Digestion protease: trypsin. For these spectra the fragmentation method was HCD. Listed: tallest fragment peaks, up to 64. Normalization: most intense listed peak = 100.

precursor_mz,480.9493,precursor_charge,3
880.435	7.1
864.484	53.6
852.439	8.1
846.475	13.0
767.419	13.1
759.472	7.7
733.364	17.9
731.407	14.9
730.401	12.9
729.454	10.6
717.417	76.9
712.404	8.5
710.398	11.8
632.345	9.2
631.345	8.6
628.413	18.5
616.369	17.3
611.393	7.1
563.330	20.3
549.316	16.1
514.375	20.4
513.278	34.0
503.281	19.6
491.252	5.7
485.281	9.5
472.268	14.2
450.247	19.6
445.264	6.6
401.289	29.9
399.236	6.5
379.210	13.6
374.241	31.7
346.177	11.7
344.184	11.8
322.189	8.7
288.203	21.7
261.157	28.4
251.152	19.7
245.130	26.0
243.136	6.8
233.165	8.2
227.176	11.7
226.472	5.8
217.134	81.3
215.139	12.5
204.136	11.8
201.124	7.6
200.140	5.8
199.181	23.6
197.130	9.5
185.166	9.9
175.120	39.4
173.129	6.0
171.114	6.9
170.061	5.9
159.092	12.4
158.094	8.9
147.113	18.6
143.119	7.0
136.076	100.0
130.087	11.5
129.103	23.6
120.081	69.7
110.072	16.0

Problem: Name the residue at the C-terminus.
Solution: Arginine, written R.

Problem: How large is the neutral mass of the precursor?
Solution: That works out to 1439.826 Da: (m/z − 1.00728) × 3.

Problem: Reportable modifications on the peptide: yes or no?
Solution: The answer is no.

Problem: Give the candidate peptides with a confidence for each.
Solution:
1. LHQLGYTNLLLR (near certain, 99%)

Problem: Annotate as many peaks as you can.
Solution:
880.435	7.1 unassigned
864.484	53.6 unassigned
852.439	8.1 unassigned
846.475	13.0 unassigned
767.419	13.1 unassigned
759.472	7.7 unassigned
733.364	17.9 unassigned
731.407	14.9 unassigned
730.401	12.9 unassigned
729.454	10.6 y6
717.417	76.9 unassigned
712.404	8.5 unassigned
710.398	11.8 unassigned
632.345	9.2 unassigned
631.345	8.6 unassigned
628.413	18.5 y5
616.369	17.3 unassigned
611.393	7.1 y5-NH3
563.330	20.3 unassigned
549.316	16.1 b5
514.375	20.4 y4
513.278	34.0 unassigned
503.281	19.6 unassigned
491.252	5.7 unassigned
485.281	9.5 unassigned
472.268	14.2 unassigned
450.247	19.6 unassigned
445.264	6.6 unassigned
401.289	29.9 y3
399.236	6.5 unassigned
379.210	13.6 b3
374.241	31.7 unassigned
346.177	11.7 unassigned
344.184	11.8 unassigned
322.189	8.7 unassigned
288.203	21.7 y2
261.157	28.4 unassigned
251.152	19.7 b2
245.130	26.0 unassigned
243.136	6.8 unassigned
233.165	8.2 unassigned
227.176	11.7 unassigned
226.472	5.8 unassigned
217.134	81.3 unassigned
215.139	12.5 unassigned
204.136	11.8 unassigned
201.124	7.6 unassigned
200.140	5.8 unassigned
199.181	23.6 unassigned
197.130	9.5 unassigned
185.166	9.9 unassigned
175.120	39.4 y1
173.129	6.0 unassigned
171.114	6.9 unassigned
170.061	5.9 unassigned
159.092	12.4 unassigned
158.094	8.9 y1-NH3
147.113	18.6 unassigned
143.119	7.0 unassigned
136.076	100.0 Imm-Y
130.087	11.5 unassigned
129.103	23.6 unassigned
120.081	69.7 unassigned
110.072	16.0 Imm-H

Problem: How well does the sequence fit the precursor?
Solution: The theoretical value, m/z 480.9489, yields a relative error of +0.8 ppm.

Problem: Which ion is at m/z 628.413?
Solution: mz=628.413; ion=y5; description=the last 5 residues (NLLLR), charge 1+

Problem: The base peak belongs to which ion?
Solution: What appears at m/z 136.076 is Imm-Y, namely the immonium ion of tyrosine.

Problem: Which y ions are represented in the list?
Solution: y1, y2, y3, y4, y5 and y6.